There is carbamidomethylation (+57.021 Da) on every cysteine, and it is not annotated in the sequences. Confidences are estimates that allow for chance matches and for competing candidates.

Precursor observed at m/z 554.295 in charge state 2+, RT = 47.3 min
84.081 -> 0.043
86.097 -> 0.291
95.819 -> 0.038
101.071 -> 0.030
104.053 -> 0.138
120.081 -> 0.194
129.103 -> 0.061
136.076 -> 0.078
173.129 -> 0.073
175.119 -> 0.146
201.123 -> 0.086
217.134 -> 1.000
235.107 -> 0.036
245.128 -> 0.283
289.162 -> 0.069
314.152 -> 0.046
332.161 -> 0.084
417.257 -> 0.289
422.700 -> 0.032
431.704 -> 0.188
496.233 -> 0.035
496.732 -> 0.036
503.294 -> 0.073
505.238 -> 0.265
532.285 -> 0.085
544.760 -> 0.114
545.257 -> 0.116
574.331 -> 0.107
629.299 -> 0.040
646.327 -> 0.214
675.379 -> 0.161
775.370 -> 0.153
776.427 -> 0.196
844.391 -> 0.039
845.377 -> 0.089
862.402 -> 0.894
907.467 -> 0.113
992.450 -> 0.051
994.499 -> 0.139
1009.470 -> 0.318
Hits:
* ISMTTASLQR (99%)
Chemical formula: C45H82N14O16S; Share of listed intensity explained: 26%; Cleavages seen: 7 of 9; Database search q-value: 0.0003; Protein: LPS-assembly protein LptD central domain-containing protein (PBR_1820, D8DUR9); Protein positions: 865-874; Order not fixed by the main ion series: S7-Q9
Annotation: 86.097 Imm-L/I, 776.427 y7, 675.379 y6, 175.119 y1, 994.499 y9, 104.053 Imm-M, 907.467 y8, 574.331 y5, 201.123 b2, 332.161 b3, 173.129 a2, 503.294 y4, 314.152 b3-H2O, 101.071 Imm-Q

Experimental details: Species: Segatella baroniae B14. Sample conditions: strain: B14; material: cells; medium: M2-B. The sample was digested using trypsin. Mass spectrometer Q Exactive HF, fragmentation HCD.